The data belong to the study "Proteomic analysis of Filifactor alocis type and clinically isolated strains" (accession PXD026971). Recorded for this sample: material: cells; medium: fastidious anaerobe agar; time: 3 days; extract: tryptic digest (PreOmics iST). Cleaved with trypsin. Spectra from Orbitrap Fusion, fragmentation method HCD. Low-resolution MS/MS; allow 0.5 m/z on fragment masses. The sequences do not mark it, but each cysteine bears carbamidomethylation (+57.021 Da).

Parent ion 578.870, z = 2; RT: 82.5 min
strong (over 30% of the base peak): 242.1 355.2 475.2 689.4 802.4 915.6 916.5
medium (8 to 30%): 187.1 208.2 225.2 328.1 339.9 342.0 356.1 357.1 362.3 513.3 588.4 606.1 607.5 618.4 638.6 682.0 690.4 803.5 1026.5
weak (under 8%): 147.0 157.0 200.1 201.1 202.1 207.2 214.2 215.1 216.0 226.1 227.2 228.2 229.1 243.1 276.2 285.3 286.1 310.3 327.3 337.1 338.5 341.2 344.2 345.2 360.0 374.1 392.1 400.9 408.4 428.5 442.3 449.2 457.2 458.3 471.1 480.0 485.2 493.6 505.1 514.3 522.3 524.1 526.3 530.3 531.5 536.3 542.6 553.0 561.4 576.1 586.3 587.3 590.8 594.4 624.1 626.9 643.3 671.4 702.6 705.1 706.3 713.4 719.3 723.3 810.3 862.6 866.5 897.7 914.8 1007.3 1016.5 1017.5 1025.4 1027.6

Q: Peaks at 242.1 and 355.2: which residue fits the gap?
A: The two peaks differ by 113.1; this matches leucine or isoleucine (L/I), residue mass 113.1.

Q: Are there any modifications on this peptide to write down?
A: Nope.

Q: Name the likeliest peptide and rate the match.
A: LQLLTILNTK (prob. 99%)

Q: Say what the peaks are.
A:
915.6	y8
242.1	b2
802.4	y7
689.4	y6
916.5	y8 isotope
355.2	b3
475.2	y4
225.2	b2-NH3
588.4	y5
362.3	y3
803.5	y7 isotope
690.4	y6 isotope
513.3	y9-H2O++
214.2	a2
671.4	y6-H2O
327.3	a3
344.2	y3-H2O